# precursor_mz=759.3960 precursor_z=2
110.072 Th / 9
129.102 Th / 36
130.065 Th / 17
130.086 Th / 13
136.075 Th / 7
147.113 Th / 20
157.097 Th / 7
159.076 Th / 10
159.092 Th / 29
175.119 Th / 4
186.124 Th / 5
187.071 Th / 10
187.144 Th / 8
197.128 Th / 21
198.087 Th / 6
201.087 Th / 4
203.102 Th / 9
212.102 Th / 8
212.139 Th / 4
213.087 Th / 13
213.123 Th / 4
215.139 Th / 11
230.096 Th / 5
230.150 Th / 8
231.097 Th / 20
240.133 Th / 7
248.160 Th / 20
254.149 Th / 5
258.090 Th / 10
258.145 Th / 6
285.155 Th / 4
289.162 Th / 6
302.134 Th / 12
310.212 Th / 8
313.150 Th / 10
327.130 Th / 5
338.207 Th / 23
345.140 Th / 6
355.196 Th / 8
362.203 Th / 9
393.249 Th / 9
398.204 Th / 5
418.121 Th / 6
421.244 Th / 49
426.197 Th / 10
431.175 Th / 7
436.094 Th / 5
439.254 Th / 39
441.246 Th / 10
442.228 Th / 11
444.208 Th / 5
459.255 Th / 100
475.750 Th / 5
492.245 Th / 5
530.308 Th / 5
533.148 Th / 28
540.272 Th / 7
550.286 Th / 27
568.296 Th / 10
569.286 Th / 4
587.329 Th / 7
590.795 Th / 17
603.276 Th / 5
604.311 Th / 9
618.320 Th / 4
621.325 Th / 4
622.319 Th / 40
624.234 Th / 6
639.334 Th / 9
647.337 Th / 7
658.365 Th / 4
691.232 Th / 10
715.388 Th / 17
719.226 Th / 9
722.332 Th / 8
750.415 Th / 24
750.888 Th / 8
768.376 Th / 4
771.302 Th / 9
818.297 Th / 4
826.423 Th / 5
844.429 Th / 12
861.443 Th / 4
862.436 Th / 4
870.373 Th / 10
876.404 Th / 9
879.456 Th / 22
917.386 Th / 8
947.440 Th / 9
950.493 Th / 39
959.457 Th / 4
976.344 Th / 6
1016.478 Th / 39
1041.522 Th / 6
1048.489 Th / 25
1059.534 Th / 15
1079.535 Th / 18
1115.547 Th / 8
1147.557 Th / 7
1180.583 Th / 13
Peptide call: [Gln->pyro-Glu]-QLLTEAEKYPNTK, very high
Modified residues: cyclisation to pyroglutamate on the N-terminus
Theoretical neutral mass: 1516.7773 Da
Cleavages seen: 11 of 12
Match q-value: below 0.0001
Observed mass: 1516.777 Da
Annotated peaks:
- y4, 459.255
- b4-18, 421.244
- y5, 622.319
- b4, 439.254
- y8, 950.493
- y1-18, 129.102
- b5-18, 550.286
- y6, 750.415
- b3, 338.207
- y7, 879.456
- a2, 197.128
- y1, 147.113
- int(TE), 231.097
- y2, 248.160
- y9, 1079.535
- y10^2, 590.795
- b9, 1059.534
- y10, 1180.583
- y1-17, 130.086
- int(TE-18), 213.087
- int(TEA), 302.134
- int(LT), 215.139
- y4-17, 442.228
- y4-18, 441.246
- int(PNT), 313.150
- b5, 568.296
- b6, 639.334
- int(TE-28), 203.102
- y5-18, 604.311
- y3, 362.203
- a3, 310.212
- int(LT-28), 187.144
- prec-17^2, 750.888
- int(PN), 212.102
- y2-18, 230.150
- imm(Y), 136.075
- int(EK-18), 240.133
- y11^2, 647.337
- int(TEAE), 431.175
- y9^2, 540.272
- b9-18, 1041.522
- int(EK), 258.145
- y8^2, 475.750
- int(AEKY), 492.245
- b6-18, 621.325
- int(EA), 201.087
- y7-18, 861.443
- y7-17, 862.436
- b7, 768.376

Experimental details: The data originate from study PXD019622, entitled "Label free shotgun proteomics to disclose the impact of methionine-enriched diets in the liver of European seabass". Sample source (organism): Dicentrarchus labrax. Experimental condition: material: liver; time: 85 days of feeding. Digestion enzyme: trypsin. Spectrometer: Q Exactive.